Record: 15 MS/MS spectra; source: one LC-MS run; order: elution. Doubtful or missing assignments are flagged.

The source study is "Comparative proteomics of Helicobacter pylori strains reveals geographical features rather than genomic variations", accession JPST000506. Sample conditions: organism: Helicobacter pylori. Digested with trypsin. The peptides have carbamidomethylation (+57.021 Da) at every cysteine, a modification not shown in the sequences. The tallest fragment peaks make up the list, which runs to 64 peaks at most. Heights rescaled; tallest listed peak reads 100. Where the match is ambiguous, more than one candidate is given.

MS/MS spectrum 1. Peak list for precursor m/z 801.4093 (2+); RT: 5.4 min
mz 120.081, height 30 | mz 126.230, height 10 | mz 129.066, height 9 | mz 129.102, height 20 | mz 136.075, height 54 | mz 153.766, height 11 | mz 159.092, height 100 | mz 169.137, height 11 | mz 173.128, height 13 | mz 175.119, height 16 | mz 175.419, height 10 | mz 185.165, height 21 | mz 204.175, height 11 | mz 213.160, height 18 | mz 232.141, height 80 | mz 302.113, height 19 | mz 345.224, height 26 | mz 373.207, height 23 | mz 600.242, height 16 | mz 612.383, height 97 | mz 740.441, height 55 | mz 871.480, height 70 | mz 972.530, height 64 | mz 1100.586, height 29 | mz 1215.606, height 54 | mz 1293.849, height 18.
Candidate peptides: {"ISWDQTMQGPILGR": "secure"}
Explained intensity: 70%
Bond coverage: 9 of 13
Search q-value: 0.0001
Peak labels: 175.12 is y1, 232.14 is y2, 345.22 is y3, 612.38 is y6, 740.44 is y7, 871.48 is y8, 972.53 is y9, 1100.59 is y10, 1215.61 is y11, 173.13 is a2, 302.11 is internal WD, 159.09 is imm(W)

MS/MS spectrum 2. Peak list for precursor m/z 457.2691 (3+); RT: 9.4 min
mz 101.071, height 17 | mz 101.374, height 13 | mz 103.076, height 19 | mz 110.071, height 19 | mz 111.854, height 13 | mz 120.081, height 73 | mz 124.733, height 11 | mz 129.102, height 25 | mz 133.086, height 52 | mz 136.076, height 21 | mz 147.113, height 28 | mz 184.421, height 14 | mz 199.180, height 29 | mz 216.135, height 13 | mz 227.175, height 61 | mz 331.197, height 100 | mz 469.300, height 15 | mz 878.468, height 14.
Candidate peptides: {"ILLEITQLDPSK": "probable"}
Explained intensity: 54%
Bond coverage: 4 of 11
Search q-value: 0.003
Peak labels: 147.11 is y1, 331.20 is y3, 227.18 is b2, 469.30 is b4, 129.10 is y1-H2O, 216.14 is y2-H2O, 199.18 is a2, 101.07 is imm(Q)

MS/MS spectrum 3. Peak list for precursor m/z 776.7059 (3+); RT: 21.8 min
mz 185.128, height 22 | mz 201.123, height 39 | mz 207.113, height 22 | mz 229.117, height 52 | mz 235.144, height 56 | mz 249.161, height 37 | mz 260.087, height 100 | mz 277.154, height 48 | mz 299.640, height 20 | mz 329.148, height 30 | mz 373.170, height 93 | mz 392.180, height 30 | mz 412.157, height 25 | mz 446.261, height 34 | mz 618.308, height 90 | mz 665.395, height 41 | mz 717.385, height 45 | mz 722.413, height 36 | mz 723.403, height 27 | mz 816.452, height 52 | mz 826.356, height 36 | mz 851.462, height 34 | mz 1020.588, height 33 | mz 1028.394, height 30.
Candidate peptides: {"SGDLLQGGEQSGNSFEYIDLAK": "uncertain"}
Peak labels: 446.26 is y4, 722.41 is y6, 851.46 is y7, 260.09 is b3, 373.17 is b4, 201.12 is y2-NH3, 392.18 is internal YID

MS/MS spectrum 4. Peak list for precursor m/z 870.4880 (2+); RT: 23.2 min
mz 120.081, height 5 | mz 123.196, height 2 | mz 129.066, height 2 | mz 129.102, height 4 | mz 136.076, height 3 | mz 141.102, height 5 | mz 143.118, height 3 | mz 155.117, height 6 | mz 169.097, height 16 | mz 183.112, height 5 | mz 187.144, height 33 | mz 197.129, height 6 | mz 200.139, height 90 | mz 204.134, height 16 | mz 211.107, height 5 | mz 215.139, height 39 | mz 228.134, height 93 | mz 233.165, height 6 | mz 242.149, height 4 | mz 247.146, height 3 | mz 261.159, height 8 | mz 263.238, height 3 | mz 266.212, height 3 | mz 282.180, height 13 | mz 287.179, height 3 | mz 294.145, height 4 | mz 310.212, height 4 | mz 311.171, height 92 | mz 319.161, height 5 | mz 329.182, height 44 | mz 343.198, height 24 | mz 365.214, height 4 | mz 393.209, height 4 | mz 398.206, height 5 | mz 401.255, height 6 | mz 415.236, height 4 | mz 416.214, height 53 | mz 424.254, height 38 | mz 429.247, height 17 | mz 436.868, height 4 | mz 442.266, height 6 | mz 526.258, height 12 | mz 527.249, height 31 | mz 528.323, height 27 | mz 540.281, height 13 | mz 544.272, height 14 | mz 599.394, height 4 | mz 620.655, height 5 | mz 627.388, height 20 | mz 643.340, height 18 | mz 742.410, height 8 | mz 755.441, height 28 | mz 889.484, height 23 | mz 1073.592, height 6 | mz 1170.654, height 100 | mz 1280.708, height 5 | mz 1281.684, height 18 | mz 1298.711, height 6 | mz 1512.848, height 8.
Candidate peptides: {"NITLQPAIFVVQPDGK": "secure"}
Explained intensity: 87%
Bond coverage: 12 of 15
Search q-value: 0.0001
Peak labels: 204.13 is y2, 319.16 is y3, 416.21 is y4, 544.27 is y5, 643.34 is y6, 742.41 is y7, 889.48 is y8, 1073.59 is y10, 1170.65 is y11, 1298.71 is y12, 1512.85 is y14, 228.13 is b2, 329.18 is b3, 442.27 is b4, 129.10 is y1-H2O, 398.21 is y4-H2O, 526.26 is y5-H2O, 527.25 is y5-NH3, 1280.71 is y12-H2O, 1281.68 is y12-NH3, 211.11 is b2-NH3, 311.17 is b3-H2O, 424.25 is b4-H2O, 200.14 is a2, 141.10 is internal PA-CO, 169.10 is internal PA, 187.14 is internal IT-CO, 197.13 is internal IT-H2O, 215.14 is internal IT, 233.17 is internal IF-CO, 242.15 is internal LQ, 247.15 is internal FV, 261.16 is internal IF, 282.18 is internal PAI, 343.20 is internal TLQ, 429.25 is internal PAIF, 627.39 is internal PAIFVV, 120.08 is imm(F)

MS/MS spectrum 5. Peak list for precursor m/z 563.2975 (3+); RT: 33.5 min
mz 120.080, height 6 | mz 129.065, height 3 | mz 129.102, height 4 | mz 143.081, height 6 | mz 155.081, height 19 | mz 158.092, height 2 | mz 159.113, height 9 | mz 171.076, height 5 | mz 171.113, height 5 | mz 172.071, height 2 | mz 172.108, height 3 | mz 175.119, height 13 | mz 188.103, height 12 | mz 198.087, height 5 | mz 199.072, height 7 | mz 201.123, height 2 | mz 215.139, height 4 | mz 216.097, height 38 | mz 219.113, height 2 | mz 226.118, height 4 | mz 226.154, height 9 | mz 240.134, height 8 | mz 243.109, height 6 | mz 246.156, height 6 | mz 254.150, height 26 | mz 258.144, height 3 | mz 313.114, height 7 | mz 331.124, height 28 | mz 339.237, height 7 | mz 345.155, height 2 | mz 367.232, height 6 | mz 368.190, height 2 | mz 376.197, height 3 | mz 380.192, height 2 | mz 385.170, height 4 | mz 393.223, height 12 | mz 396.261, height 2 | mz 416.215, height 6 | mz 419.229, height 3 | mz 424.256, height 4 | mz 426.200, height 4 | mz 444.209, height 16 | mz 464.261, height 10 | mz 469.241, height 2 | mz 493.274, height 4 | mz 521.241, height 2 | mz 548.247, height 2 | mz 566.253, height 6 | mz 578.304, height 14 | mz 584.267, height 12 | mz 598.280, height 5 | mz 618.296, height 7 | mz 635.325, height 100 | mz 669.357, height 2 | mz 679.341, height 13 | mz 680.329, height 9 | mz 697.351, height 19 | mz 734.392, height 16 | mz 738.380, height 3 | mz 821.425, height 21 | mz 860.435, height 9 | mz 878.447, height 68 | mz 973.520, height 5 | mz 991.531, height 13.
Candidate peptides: {"NTDIPGVIGSVGNAFAR": "secure"}
Explained intensity: 85%
Bond coverage: 14 of 16
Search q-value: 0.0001
Peak labels: 175.12 is y1, 246.16 is y2, 393.22 is y3, 464.26 is y4, 578.30 is y5, 635.33 is y6, 734.39 is y7, 821.43 is y8, 878.45 is y9, 991.53 is y10, 216.10 is b2, 331.12 is b3, 444.21 is b4, 598.28 is b6, 697.35 is b7, 158.09 is y1-NH3, 376.20 is y3-NH3, 618.30 is y6-NH3, 860.44 is y9-H2O, 973.52 is y10-H2O, 198.09 is b2-H2O, 199.07 is b2-NH3, 313.11 is b3-H2O, 426.20 is b4-H2O, 679.34 is b7-H2O, 680.33 is b7-NH3, 188.10 is a2, 416.22 is a4, 669.36 is a7, 155.08 is internal PG, 171.11 is internal IG, 172.07 is internal GN, 219.11 is internal AF, 240.13 is internal IGS-H2O, 243.11 is internal GNA, 254.15 is internal PGV, 258.14 is internal IGS, 367.23 is internal IPGV, 424.26 is internal PGVIG, 120.08 is imm(F)

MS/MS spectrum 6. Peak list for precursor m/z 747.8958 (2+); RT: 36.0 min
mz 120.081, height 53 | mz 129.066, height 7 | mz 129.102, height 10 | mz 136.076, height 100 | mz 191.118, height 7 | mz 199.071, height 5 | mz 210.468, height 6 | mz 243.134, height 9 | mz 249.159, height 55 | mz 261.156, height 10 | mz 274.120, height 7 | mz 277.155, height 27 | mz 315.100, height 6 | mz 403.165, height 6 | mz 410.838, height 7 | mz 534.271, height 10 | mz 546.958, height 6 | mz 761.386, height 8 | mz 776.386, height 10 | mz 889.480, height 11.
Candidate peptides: {"LYESLLEICLNK": "probable"}
Explained intensity: 68%
Bond coverage: 4 of 11
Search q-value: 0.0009
Peak labels: 261.16 is y2, 534.27 is y4, 889.48 is y7, 277.16 is b2, 129.10 is y1-H2O, 249.16 is a2, 243.13 is internal LE, 274.12 is internal IC, 403.17 is internal EIC, 136.08 is imm(Y)

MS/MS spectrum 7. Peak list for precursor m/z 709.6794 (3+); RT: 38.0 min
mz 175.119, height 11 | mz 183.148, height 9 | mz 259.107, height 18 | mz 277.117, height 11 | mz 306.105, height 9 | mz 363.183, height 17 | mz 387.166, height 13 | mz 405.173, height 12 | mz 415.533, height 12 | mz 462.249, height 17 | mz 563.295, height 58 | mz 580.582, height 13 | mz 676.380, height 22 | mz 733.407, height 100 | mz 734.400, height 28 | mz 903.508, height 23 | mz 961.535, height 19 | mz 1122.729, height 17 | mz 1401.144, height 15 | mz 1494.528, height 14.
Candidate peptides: {"EFQAQTEGEFGGLGITVGMR": "probable"}
Explained intensity: 69%
Bond coverage: 9 of 19
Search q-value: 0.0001
Peak labels: 175.12 is y1, 363.18 is y3, 462.25 is y4, 563.30 is y5, 676.38 is y6, 733.41 is y7, 903.51 is y9, 277.12 is b2, 405.17 is b3, 259.11 is b2-H2O, 387.17 is b3-H2O

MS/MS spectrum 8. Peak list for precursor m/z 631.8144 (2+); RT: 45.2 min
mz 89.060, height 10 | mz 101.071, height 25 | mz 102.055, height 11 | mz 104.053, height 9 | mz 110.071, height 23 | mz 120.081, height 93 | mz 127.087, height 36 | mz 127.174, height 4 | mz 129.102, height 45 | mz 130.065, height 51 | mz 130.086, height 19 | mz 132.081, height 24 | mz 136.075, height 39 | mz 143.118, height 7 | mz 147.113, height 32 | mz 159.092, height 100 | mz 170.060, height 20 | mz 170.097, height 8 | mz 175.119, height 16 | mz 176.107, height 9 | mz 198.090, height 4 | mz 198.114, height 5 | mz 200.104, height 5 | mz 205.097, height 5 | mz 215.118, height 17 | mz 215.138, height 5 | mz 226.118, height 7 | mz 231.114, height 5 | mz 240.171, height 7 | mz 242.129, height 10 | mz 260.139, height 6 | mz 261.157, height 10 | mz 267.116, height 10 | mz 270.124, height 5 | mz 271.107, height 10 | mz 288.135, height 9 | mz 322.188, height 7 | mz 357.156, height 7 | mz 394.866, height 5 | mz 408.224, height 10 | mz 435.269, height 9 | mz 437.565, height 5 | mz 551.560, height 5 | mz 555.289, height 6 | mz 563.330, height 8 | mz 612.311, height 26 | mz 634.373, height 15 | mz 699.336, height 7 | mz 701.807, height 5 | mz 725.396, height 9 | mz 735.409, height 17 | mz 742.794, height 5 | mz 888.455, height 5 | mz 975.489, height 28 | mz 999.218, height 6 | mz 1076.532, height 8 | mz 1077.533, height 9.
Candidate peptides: {"WTSYLGFFNK": "secure"}
Explained intensity: 52%
Bond coverage: 9 of 9
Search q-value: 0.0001
Peak labels: 147.11 is y1, 261.16 is y2, 408.22 is y3, 555.29 is y4, 612.31 is y5, 725.40 is y6, 888.46 is y7, 975.49 is y8, 1076.53 is y9, 288.14 is b2, 129.10 is y1-H2O, 130.09 is y1-NH3, 270.12 is b2-H2O, 357.16 is b3-H2O, 260.14 is a2, 205.10 is internal GF, 120.08 is imm(F), 136.08 is imm(Y), 159.09 is imm(W), 1077.53 is y9 M+1

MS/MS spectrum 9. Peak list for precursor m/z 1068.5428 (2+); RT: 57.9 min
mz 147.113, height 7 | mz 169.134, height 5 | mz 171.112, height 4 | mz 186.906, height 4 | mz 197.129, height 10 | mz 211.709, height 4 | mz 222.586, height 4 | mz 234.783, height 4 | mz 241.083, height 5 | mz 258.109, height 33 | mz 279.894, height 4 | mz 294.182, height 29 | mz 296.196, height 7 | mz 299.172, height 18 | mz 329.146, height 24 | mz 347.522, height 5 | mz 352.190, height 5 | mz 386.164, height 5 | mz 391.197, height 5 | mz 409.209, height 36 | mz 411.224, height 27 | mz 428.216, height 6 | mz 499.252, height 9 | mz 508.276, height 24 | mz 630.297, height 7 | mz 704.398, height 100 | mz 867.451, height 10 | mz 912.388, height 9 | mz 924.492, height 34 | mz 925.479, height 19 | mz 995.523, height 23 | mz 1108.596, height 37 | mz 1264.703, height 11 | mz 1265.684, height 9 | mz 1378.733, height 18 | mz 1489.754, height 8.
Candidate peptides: {"GIQEAMQNGVLAGYPVVDFK": "secure"}
Explained intensity: 88%
Bond coverage: 16 of 19
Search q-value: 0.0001
Peak labels: 147.11 is y1, 294.18 is y2, 409.21 is y3, 508.28 is y4, 704.40 is y6, 867.45 is y7, 924.49 is y8, 995.52 is y9, 1108.60 is y10, 1264.70 is y12, 1378.73 is y13, 171.11 is b2, 299.17 is b3, 428.22 is b4, 499.25 is b5, 630.30 is b6, 391.20 is y3-H2O, 1489.75 is y14-NH3, 912.39 is b9-NH3, 169.13 is internal PV-CO, 197.13 is internal PV, 258.11 is internal QE, 296.20 is internal PVV, 329.15 is internal QEA, 411.22 is internal PVVD

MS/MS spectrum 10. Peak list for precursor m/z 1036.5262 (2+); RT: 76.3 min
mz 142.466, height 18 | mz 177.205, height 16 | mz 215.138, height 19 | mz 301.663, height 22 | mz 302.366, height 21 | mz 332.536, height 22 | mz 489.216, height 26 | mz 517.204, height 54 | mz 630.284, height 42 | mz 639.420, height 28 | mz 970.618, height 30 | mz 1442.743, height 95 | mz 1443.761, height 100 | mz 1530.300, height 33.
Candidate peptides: {"YSEHIPFPIFLTYTDTK": "uncertain"}
Peak labels: 1442.74 is y12, 517.20 is b4, 630.28 is b5

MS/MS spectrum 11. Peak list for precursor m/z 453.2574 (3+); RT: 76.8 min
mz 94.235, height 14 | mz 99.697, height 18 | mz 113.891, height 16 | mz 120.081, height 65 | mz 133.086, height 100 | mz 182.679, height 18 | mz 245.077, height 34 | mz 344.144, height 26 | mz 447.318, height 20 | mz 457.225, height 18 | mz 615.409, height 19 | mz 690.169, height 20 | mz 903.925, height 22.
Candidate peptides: {"DEVISQAIELLK": "probable"}
Explained intensity: 25%
Bond coverage: 4 of 11
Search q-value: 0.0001
Peak labels: 615.41 is y5, 245.08 is b2, 344.14 is b3, 457.23 is b4

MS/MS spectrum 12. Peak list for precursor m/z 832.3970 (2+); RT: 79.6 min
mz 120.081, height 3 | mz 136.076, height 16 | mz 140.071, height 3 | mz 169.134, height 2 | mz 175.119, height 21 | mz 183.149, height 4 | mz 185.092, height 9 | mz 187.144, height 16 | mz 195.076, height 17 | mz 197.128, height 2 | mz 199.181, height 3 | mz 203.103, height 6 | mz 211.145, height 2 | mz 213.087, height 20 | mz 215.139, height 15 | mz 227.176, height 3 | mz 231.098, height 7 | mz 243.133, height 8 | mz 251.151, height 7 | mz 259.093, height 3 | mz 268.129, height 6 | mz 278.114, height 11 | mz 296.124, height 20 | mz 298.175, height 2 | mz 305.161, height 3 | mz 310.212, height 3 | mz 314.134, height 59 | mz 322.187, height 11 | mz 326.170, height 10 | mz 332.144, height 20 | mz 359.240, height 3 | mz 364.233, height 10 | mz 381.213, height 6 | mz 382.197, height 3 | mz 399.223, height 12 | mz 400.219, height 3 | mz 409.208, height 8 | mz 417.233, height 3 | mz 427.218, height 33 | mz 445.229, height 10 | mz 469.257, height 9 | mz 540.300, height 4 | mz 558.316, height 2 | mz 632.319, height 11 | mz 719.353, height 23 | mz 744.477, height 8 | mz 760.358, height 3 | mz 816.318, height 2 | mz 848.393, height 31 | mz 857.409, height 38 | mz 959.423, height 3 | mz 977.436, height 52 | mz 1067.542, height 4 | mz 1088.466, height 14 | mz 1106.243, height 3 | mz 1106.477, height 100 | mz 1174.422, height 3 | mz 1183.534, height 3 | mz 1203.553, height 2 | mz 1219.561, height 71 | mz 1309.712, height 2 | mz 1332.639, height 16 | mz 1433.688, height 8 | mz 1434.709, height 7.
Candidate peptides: {"ETTLLEEESYFFR": "secure"}
Explained intensity: 74%
Bond coverage: 11 of 12
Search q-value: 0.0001
Peak labels: 175.12 is y1, 322.19 is y2, 469.26 is y3, 632.32 is y4, 719.35 is y5, 848.39 is y6, 977.44 is y7, 1106.48 is y8, 1219.56 is y9, 1332.64 is y10, 1433.69 is y11, 231.10 is b2, 332.14 is b3, 445.23 is b4, 558.32 is b5, 305.16 is y2-NH3, 959.42 is y7-H2O, 1088.47 is y8-H2O, 213.09 is b2-H2O, 314.13 is b3-H2O, 427.22 is b4-H2O, 540.30 is b5-H2O, 203.10 is a2, 417.23 is a4, 187.14 is internal TL-CO, 197.13 is internal TL-H2O, 199.18 is internal LL-CO, 215.14 is internal TL, 227.18 is internal LL, 243.13 is internal LE, 259.09 is internal EE, 120.08 is imm(F), 136.08 is imm(Y)

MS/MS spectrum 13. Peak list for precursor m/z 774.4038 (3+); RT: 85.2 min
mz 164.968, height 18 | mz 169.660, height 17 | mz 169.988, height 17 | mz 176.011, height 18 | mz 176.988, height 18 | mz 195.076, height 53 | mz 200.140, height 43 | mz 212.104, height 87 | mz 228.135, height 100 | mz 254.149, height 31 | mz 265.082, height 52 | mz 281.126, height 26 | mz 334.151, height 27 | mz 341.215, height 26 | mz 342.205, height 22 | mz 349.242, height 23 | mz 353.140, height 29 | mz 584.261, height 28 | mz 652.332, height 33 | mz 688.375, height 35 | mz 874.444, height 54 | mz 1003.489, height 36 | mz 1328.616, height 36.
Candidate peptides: {"NPSALNIVLASTHEGEEELGLK": "uncertain"}
Peak labels: 688.38 is y6, 874.44 is y8, 1003.49 is y9, 1328.62 is y12, 212.10 is b2, 195.08 is b2-NH3, 281.13 is b3-H2O, 353.14 is b4-NH3, 341.22 is internal LNI

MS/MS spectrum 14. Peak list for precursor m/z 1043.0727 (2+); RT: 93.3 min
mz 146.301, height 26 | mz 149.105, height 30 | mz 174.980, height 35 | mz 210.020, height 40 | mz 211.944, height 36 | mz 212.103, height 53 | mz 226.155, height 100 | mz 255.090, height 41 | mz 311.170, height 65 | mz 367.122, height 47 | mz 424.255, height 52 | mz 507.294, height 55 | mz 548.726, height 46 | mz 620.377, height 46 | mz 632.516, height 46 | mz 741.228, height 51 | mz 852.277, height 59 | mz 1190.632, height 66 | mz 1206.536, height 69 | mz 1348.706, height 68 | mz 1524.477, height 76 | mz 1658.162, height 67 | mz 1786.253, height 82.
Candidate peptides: {"NPVITLVASGSEVSLALESAK": "probable"}
Explained intensity: 32%
Bond coverage: 5 of 20
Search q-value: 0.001
Peak labels: 1190.63 is y12, 1348.71 is y14, 212.10 is b2, 311.17 is b3, 424.26 is b4, 507.29 is b5-H2O, 620.38 is b6-H2O

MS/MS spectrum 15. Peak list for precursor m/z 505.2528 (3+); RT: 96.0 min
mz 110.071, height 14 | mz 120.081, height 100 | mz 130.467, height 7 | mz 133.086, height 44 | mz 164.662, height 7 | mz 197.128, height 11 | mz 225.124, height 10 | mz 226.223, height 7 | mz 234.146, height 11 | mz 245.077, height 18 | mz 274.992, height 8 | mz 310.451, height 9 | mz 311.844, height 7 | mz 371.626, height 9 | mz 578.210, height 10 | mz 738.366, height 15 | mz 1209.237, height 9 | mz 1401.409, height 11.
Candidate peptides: {"EIESGFIDELFSK": "uncertain"}
Peak labels: 234.15 is y2, 738.37 is y6, 225.12 is b2-H2O, 245.08 is internal DE, 120.08 is imm(F)